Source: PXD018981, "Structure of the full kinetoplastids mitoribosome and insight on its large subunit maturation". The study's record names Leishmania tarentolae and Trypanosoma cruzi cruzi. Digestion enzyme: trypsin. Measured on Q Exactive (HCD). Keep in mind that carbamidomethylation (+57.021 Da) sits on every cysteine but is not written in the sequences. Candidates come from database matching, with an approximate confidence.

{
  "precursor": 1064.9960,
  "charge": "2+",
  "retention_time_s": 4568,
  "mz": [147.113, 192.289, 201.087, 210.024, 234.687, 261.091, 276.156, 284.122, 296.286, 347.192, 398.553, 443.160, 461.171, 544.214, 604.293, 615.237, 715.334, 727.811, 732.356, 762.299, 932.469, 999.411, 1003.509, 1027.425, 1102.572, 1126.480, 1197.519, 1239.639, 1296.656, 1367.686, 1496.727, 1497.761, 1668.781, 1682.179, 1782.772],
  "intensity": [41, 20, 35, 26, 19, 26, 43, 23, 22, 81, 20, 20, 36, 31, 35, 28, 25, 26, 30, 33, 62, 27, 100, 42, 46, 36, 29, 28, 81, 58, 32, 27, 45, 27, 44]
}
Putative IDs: {"EMAETAEAGHVASLQAADAEK": 0.99}
Modified residues: none
Calculated mass: 2127.9743 Da
Mass error: +1.5 ppm
Bond coverage: 14 of 20
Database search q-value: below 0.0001
Protein match: Uncharacterized protein (LtaPh_2209500, A0A640KGX4)
Location: 1141-1161
Observed mass: 2127.977 Da
Order taken from the database: E1-M2, A3-E4, T5-A6, S13-L14, A16-D18
Peak labels:
ion	m/z
y1	147.113
y2	276.156
y3	347.192
y6	604.293
y7	732.356
y9	932.469
y10	1003.509
y11	1102.572
y12	1239.639
y13	1296.656
y14	1367.686
y15	1496.727
b2	261.091
b4	461.171
b7	762.299
b10	1027.425
b11	1126.480
b12	1197.519
b18	1782.772
y7-NH3	715.334
b4-H2O	443.160
b5-H2O	544.214
b6-H2O	615.237
int. AE	201.087